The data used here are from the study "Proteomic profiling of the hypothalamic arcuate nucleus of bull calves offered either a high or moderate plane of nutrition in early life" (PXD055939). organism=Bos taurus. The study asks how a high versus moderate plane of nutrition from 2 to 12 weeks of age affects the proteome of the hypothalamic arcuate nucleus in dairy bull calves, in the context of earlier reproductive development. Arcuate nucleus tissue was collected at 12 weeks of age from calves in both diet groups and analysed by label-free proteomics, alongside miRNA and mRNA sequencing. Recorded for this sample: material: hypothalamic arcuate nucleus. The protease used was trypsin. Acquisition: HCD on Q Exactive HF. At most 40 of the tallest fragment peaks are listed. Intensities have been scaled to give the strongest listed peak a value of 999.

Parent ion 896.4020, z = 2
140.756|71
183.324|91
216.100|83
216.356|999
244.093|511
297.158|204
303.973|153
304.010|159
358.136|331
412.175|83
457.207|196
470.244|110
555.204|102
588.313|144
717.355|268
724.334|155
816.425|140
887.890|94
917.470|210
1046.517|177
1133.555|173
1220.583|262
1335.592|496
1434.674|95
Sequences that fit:
1. NENVDSSETVENQQAK: very strong
Modified residues: none
Formula: C70H114N22O33
Theoretical neutral mass: 1790.7919 Da
Precursor error: -1.3 ppm
Bonds covered: 10 of 15
Taxon: Bos taurus
Order not shown by the fragments: N1-E2, N12-K16
Explained peaks:
140.756|71 (?)
183.324|91 (?)
216.100|83 (a2)
216.356|999 (?)
244.093|511 (b2)
297.158|204 (?)
303.973|153 (?)
304.010|159 (?)
358.136|331 (b3)
412.175|83 (?)
457.207|196 (b4)
470.244|110 (?)
555.204|102 (b5-NH3)
588.313|144 (y5)
717.355|268 (y6)
724.334|155 (?)
816.425|140 (y7)
887.890|94 (precursor-NH3++)
917.470|210 (y8)
1046.517|177 (y9)
1133.555|173 (y10)
1220.583|262 (y11)
1335.592|496 (y12)
1434.674|95 (y13)